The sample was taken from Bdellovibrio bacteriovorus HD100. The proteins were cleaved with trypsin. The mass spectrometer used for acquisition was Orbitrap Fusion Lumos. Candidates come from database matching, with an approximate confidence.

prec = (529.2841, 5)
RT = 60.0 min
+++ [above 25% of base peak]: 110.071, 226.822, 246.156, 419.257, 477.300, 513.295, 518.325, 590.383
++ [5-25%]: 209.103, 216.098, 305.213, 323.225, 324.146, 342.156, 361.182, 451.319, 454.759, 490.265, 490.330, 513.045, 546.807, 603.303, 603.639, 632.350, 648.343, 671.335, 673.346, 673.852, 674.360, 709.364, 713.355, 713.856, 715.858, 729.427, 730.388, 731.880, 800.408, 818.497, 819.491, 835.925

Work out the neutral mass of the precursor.
Neutral mass = 5 × (m/z − 1.00728) = 2641.384 Da.

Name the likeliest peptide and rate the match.
- [TMTpro]-NVLGFHAHDYYLK[TMTpro]DDAR | high

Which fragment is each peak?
{"imm(H)": 110.07, "HA internal": 209.10, "y2": 246.16, "intact tag": 305.21, "GFH internal": 342.16, "y3": 361.18, "b1": 419.26, "y5(2+)": 454.76, "a2": 490.33, "b7-H2O(2+)": 513.30, "b2": 518.33, "y12(3+)": 603.30, "y12(3+) M+1": 603.64, "b9(2+)": 648.34, "y14(3+)": 671.34, "y8(2+)": 674.36, "y9(2+)": 731.88, "y10(2+)": 800.41, "y11(2+)": 835.93}

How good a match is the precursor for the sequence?
Against the calculated m/z of 529.2852, the error is -2.2 ppm.

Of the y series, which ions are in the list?
y2, y3, y5, y8, y9, y10, y11, y12 and y14.

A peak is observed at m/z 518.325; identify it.
For m/z 518.325, the assignment is b2: the first 2 residues (NV), charge 1+.